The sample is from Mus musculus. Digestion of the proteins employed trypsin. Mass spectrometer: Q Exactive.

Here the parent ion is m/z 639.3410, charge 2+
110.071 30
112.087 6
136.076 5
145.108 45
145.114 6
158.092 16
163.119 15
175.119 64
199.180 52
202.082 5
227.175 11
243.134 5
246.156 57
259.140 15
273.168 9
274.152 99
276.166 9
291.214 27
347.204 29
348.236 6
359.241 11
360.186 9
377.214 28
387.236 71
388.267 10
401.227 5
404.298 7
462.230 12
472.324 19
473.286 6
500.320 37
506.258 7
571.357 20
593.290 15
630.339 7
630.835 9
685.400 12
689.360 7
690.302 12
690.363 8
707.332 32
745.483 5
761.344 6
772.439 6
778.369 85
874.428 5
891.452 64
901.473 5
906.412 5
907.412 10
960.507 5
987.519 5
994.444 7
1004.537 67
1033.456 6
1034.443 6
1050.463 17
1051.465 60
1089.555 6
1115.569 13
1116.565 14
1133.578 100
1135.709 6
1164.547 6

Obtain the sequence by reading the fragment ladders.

A neutral mass of 1276.667 Da follows from the precursor at m/z 639.3410 with charge 2+.

Starting from water plus a proton (19.018), the y series reads from the C-terminus:
y1 175.119: +156.101 = R
y2 276.166: +101.047 = T
y3 377.214: +101.048 = T
y4 506.258: +129.044 = E
y5 593.290: +87.032 = S
y6 707.332: +114.042 = N
y7 778.369: +71.037 = A
y8 891.452: +113.083 = L/I
y9 1004.537: +113.085 = L/I
Step from the final y ion to the whole peptide (MH+): 273.14 = E with the terminal +144.10

Starting from a proton (1.007), the b series reads from the N-terminus:
b1 274.152: +273.145 = E with the terminal +144.10
b2 387.236: +113.084 = L/I
b3 500.320: +113.084 = L/I
b4 571.357: +71.037 = A
b5 685.400: +114.043 = N
b6 772.439: +87.039 = S
b7 901.473: +129.034 = E
The whole peptide (MH+ - H2O) lies 358.19 above the last b ion, matching a gap, left open

The match is the peptide (+144.10)-ELLANSETTR. Its calculated mass is 1276.674 Da. Caveat: nothing in these steps tells L from I.

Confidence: 99%
Fragment annotation:
175.119 y1+
276.166 y2+
377.214 y3+
506.258 y4+
593.290 y5+
707.332 y6+
778.369 y7+
891.452 y8+
1004.537 y9+
274.152 b1+
387.236 b2+
500.320 b3+
571.357 b4+
685.400 b5+
772.439 b6+
901.473 b7+
158.092 y1-NH3+
259.140 y2-NH3+
360.186 y3-NH3+
690.302 y6-NH3+
761.344 y7-NH3+
874.428 y8-NH3+
987.519 y9-NH3+
246.156 a1+
359.241 a2+
472.324 a3+
630.339 precursor-H2O++
630.835 precursor-NH3++
199.180 int. LL-CO
202.082 int. NS
227.175 int. LL
112.087 immonium R-NH3
145.108 tag ion